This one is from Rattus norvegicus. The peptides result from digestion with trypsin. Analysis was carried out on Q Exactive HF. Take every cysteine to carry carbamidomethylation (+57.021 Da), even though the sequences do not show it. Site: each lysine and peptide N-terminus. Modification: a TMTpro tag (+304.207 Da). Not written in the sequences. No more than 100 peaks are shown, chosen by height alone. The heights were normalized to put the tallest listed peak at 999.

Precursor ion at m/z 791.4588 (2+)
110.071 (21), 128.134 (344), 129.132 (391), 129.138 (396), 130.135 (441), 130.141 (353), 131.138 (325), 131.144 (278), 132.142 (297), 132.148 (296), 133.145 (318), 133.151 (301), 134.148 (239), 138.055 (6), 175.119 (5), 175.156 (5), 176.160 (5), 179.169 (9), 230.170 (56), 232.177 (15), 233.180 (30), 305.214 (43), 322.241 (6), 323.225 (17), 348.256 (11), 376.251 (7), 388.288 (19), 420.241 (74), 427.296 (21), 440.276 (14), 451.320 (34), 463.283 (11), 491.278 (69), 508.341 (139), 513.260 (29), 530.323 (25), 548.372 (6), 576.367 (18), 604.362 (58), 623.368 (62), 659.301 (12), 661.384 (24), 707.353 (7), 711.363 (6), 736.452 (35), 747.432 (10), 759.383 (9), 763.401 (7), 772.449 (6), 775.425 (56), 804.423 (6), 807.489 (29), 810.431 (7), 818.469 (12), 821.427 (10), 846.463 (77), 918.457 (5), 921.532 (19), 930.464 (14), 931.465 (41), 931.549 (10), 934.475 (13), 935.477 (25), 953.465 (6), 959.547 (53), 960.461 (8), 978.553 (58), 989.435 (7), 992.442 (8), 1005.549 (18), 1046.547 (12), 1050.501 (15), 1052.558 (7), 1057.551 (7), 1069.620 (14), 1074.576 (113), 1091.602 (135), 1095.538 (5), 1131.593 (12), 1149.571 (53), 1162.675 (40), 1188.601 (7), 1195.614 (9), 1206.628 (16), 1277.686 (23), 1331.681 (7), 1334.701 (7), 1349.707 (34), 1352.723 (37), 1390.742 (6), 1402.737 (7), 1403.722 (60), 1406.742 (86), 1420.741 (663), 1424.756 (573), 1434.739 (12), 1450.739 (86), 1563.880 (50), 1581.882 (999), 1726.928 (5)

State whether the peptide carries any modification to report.
No modifications to list.

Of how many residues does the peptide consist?
A total of 10 residues.

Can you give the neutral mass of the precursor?
1580.903 Da, where the mass equals 2 times (m/z − 1.00728).

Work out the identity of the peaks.
mz,ion
451.320,y1
508.341,y2
623.368,y3
736.452,y4
807.489,y5
921.532,y6
978.553,y7
1162.675,y9
420.241,b1
491.278,b2
604.362,b3
661.384,b4
775.425,b5
846.463,b6
959.547,b7
1074.576,b8
1131.593,b9
1057.551,b8-NH3
463.283,a2
576.367,a3
747.432,a5
818.469,a6
931.549,a7
305.214,tag ion
128.134,tag reporter
129.132,tag reporter
129.138,tag reporter
130.135,tag reporter
130.141,tag reporter
131.138,tag reporter
131.144,tag reporter
132.142,tag reporter
132.148,tag reporter
133.145,tag reporter
133.151,tag reporter
134.148,tag reporter

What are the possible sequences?
DALGNAIDGK [99%]

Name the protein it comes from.
ATP synthase F(1) complex subunit alpha, mitochondrial (Atp5f1a, P15999), residues 152 to 161 (shared; other genes: 1).

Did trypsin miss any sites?
No, none.

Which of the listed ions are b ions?
b1, b2, b3, b4, b5, b6, b7, b8 and b9.

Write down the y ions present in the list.
y1, y2, y3, y4, y5, y6, y7 and y9.